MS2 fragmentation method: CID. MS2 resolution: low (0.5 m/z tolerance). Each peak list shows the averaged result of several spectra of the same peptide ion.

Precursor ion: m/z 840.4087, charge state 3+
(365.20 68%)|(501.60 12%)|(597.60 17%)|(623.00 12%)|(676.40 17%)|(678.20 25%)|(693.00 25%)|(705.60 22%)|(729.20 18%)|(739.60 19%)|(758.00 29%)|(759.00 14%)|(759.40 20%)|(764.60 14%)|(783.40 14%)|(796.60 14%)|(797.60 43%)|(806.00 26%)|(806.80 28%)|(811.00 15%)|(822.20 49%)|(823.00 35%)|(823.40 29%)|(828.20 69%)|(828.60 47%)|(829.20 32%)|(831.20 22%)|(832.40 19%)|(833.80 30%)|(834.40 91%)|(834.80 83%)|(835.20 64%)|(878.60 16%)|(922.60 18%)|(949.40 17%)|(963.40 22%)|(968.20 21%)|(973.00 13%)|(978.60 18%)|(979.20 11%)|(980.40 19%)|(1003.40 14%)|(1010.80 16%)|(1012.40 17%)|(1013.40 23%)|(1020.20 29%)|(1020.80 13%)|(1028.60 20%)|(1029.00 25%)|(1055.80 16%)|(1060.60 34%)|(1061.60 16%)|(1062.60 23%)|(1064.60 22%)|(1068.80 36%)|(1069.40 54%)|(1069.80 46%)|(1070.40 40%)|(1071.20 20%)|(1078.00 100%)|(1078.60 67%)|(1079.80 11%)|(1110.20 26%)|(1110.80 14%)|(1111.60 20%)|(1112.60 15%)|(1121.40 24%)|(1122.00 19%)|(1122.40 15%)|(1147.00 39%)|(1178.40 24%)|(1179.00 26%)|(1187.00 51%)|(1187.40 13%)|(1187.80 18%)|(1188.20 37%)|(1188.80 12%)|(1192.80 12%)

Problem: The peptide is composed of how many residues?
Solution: It contains 25 residues.

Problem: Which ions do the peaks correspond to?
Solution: 365.20 is y3 +SMK, 678.20 is y6 +DVV, 822.20 is y8 +GS, 1003.40 is y20 2+, 1147.00 is y23 2+ +TGE, 1062.60 is b11, 597.60 is b12 2+ +M, 705.60 is b14 2+ +SE, 806.00 is b16 2+ +SN, 979.20 is b20 2+, 1028.60 is b21 2+ +V, 1078.00 is b22 2+ +V, 1187.00 is b24 2+ +SM, 834.40 is prec-H2O 3+

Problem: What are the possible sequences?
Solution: LLTGEHVGALAMSESNSGSDVVSMK (prob. 99%)

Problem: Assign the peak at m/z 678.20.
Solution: The m/z 678.20 peak is y6, meaning the last 6 residues (DVVSMK), charge 1+.

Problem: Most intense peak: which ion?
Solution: Identity of m/z 1078.00: b22 2+ - the first 22 residues (LLTGEHVGALAMSESNSGSDVV), charge 2+.

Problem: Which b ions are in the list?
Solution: b11, b12, b14, b16, b20, b21, b22 and b24.